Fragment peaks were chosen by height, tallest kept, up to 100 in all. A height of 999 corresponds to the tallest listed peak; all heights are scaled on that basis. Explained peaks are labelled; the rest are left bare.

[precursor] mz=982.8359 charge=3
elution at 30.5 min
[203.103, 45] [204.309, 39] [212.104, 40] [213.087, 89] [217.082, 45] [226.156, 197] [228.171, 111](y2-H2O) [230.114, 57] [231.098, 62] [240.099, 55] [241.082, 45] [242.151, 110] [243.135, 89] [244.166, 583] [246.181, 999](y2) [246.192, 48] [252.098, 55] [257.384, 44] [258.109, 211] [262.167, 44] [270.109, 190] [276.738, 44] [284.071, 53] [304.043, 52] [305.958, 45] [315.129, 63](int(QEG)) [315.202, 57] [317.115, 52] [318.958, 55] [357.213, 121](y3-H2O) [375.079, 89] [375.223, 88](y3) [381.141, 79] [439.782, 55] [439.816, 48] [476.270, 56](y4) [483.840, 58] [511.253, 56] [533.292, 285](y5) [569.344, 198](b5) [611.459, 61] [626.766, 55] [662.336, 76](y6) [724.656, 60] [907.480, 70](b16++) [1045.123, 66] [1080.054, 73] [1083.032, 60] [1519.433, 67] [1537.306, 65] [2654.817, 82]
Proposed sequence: RAVIESESSVERDELLETLQEGTEVK
Match confidence: high
Modifications: none
Elemental formula: C123H208N34O49
Error: +1.0 ppm
From protein: 30S ribosomal protein S1 (rpsA, A0A191W300)
Location: 171-196
Species: Vibrio anguillarum
Measured neutral mass: 2945.486 Da
Order taken from the database: R1-E5, S6-L16, E17-Q20, V25-K26

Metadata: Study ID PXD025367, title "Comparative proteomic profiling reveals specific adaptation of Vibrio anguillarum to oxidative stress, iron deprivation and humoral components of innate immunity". Sample organism: Vibrio anguillarum. The proteins were cleaved with trypsin. The instrument was Q Exactive, and the fragmentation method was HCD.